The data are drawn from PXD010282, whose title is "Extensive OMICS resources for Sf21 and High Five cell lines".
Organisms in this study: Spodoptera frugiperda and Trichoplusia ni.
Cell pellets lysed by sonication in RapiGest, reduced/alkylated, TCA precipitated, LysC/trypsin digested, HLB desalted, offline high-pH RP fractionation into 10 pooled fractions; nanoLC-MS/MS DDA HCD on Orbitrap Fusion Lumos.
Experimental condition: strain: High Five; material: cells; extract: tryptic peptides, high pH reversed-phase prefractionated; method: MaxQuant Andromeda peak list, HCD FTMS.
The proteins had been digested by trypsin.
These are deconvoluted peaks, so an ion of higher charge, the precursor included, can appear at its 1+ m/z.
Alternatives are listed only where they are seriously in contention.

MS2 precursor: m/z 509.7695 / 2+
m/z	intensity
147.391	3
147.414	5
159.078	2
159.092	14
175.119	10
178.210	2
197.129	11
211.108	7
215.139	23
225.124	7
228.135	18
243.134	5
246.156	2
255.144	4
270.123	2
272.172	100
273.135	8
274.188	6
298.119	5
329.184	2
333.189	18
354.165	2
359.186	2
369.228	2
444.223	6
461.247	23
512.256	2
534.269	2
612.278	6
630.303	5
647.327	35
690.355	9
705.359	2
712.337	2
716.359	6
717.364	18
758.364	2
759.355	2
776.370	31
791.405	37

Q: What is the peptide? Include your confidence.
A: VQTGVFDPR (0.98)

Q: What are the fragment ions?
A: 159.078 = int(TG), 175.119 = y1, 211.108 = b2-NH3, 228.135 = b2, 255.144 = y2-NH3, 272.172 = y2, 329.184 = b3, 534.269 = y4, 690.355 = y6, 791.405 = y7